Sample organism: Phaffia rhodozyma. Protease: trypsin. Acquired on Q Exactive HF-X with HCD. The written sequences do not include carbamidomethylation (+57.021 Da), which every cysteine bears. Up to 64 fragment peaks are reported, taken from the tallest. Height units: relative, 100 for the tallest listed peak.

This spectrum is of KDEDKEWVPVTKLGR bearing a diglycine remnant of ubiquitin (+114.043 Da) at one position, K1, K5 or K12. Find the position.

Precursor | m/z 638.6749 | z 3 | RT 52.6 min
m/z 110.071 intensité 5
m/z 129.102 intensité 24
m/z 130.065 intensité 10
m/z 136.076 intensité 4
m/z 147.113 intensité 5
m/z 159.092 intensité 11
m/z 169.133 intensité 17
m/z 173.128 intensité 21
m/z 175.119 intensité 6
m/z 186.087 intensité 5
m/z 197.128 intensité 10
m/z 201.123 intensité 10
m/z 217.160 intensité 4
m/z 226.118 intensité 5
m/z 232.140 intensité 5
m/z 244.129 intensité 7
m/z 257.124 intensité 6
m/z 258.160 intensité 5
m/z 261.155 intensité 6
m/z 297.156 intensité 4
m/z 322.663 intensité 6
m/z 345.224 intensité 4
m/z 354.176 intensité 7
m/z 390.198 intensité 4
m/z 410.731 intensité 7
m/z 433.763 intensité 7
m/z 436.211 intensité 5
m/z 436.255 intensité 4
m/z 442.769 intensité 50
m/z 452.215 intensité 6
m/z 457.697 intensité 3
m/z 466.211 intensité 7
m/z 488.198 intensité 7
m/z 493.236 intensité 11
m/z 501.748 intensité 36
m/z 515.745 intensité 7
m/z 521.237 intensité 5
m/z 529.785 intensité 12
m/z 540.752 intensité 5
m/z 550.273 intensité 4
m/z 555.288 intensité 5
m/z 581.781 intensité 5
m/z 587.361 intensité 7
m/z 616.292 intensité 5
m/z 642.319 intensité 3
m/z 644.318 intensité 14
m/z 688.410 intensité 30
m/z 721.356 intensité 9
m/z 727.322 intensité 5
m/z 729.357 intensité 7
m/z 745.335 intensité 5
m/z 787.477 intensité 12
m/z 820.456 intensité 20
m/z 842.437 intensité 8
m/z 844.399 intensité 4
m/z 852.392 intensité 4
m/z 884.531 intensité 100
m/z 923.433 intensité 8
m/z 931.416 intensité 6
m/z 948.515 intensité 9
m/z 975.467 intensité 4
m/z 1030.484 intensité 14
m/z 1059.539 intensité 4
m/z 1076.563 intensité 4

K12 is the modified position, so the peptide reads KDEDKEWVPVTK[+114.0429]LGR. For y7 2+ at 442.769, y5 at 688.410 and y7 at 884.531, K12 gives a match and placement on K5 gives none. Localization to K12 is in line with y7 2+ at 442.769, y5 at 688.410 and y7 at 884.531; localization to K1 is not.

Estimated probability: 99%
Fragment ions: y7 at 884.53, y7 2+ at 442.77, y5 at 688.41, int. VT-CO at 173.13, int. VP-CO at 169.13, b8 at 1030.48, y6 at 787.48, immonium W at 159.09, int. VP at 197.13, int. VT at 201.12, b7 2+ at 466.21, y7-H2O 2+ at 433.76, b4 at 488.20, y4 at 587.36, b2 at 244.13, b8 2+ at 515.75, b7 at 931.42, y1 at 175.12, b6-H2O at 727.32, y2 at 232.14, b2-H2O at 226.12, b5 at 616.29, b6 at 745.34, y3 at 345.22, b7-NH3 2+ at 457.70